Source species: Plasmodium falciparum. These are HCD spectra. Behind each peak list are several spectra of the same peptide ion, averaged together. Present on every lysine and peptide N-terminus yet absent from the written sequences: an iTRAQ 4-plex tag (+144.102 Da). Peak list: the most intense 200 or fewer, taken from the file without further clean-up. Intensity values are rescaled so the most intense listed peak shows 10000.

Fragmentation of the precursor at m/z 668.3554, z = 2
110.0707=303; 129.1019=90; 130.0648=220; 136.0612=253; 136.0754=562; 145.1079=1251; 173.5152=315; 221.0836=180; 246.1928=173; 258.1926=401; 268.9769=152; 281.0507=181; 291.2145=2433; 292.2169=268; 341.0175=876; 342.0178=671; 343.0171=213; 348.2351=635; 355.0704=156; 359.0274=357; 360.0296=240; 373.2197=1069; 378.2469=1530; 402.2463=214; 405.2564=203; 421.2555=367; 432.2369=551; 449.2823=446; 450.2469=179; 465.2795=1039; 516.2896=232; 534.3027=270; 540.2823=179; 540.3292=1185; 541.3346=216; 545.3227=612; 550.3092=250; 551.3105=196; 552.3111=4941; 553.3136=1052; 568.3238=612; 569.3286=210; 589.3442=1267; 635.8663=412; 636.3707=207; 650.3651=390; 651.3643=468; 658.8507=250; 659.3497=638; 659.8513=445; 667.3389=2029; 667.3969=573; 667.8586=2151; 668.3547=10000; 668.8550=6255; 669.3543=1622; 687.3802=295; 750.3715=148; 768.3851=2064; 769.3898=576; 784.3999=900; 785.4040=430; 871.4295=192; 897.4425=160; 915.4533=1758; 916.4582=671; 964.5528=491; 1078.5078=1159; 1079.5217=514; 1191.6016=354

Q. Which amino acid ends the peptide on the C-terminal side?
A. K (lysine).

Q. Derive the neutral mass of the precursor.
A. Take the m/z, subtract 1.00728, multiply what remains by 2, and you get 1334.696 Da.

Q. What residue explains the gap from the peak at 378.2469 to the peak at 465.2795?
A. The residue matching the gap of 87.0326 is serine (S), residue mass 87.0320.

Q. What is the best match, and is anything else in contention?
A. IYFTDSSSK [secure, 99%]

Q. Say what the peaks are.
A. 291.2145 = y1; 378.2469 = y2; 465.2795 = y3; 552.3111 = y4; 768.3851 = y6; 915.4533 = y7; 1078.5078 = y8; 258.1926 = b1; 421.2555 = b2; 568.3238 = b3; 784.3999 = b5; 871.4295 = b6; 534.3027 = y4-H2O; 750.3715 = y6-H2O; 897.4425 = y7-H2O; 550.3092 = b3-H2O; 651.3643 = b4-H2O; 540.3292 = a3; 659.3497 = parent-H2O^2; 668.3547 = parent^2; 136.0754 = Y immonium; 145.1079 = intact tag; 292.2169 = y1+i; 541.3346 = a3+i; 553.3136 = y4+i; 569.3286 = b3+i; 659.8513 = parent-H2O^2+i; 668.8550 = parent^2+i; 669.3543 = parent^2+2i; 769.3898 = y6+i; 785.4040 = b5+i; 916.4582 = y7+i; 1079.5217 = y8+i

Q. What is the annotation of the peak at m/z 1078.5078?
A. The signal at m/z 1078.5078 corresponds to y8, namely the last 8 residues (YFTDSSSK), charge 1+.